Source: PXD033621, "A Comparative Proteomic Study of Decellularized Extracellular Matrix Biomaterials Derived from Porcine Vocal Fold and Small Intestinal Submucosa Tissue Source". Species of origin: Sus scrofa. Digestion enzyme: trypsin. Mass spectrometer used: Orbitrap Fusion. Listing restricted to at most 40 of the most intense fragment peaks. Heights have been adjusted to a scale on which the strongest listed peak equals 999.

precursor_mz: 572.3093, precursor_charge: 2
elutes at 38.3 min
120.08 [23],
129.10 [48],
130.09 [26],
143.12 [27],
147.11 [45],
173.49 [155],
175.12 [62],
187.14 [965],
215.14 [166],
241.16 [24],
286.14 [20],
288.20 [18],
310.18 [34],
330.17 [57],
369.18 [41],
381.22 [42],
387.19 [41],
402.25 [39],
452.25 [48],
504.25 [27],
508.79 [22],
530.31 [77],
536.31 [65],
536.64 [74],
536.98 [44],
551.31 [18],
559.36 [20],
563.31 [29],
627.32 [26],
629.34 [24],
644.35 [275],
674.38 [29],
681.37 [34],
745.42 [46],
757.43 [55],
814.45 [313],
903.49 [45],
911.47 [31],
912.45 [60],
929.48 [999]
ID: TIDGLNQNLR
Match probability: 0.99
PTMs: none
Molecular formula: C47H82N16O17
Matched intensity: 77%
Backbone bonds with an ion: 8 of 9
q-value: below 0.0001
Order not fixed by the main ion series: T1-I2
Peak annotations: 175.12 y1, 288.20 y2, 402.25 y3, 530.31 y4, 644.35 y5, 757.43 y6, 814.45 y7, 929.48 y8, 215.14 b2, 330.17 b3, 387.19 b4, 627.32 y5-NH3, 911.47 y8-H2O, 912.45 y8-NH3, 369.18 b4-H2O, 187.14 a2, 286.14 internal-IDG